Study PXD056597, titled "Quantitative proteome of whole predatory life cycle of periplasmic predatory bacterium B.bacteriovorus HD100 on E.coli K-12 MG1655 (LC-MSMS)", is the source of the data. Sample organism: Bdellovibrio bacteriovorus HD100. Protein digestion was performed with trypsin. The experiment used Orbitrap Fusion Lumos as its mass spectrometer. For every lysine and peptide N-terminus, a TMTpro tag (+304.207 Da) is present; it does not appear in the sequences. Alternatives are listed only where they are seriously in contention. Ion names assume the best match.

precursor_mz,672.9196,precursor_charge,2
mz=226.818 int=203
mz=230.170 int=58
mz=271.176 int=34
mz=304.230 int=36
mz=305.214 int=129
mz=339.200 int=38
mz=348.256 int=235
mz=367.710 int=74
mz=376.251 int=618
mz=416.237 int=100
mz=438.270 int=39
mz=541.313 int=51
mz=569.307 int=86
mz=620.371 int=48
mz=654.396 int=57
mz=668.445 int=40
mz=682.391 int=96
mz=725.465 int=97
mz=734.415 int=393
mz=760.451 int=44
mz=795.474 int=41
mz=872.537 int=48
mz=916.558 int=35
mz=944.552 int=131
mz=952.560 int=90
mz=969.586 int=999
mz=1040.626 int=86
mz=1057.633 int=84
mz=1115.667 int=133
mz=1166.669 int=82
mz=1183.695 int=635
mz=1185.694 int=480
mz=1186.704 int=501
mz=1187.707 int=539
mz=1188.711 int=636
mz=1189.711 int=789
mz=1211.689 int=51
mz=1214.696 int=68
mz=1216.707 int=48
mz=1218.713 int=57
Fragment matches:
668.445	y6
725.465	y7
872.537	y8
969.586	y9
376.251	b1
620.371	b3
734.415	b5
944.552	b7
1057.633	b8
271.176	y2-NH3
952.560	y9-NH3
348.256	a1
916.558	a7
569.307	int(PFGGPL)
305.214	whole tag
Peptide matches: {"APFGGPLLIR": 0.99}
Formula: C58[13C]7H106N14[15N]2O14 | Calculated mass: 1343.8250 Da | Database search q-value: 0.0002 | Stretches of unproven order: P6-L7, I9-R10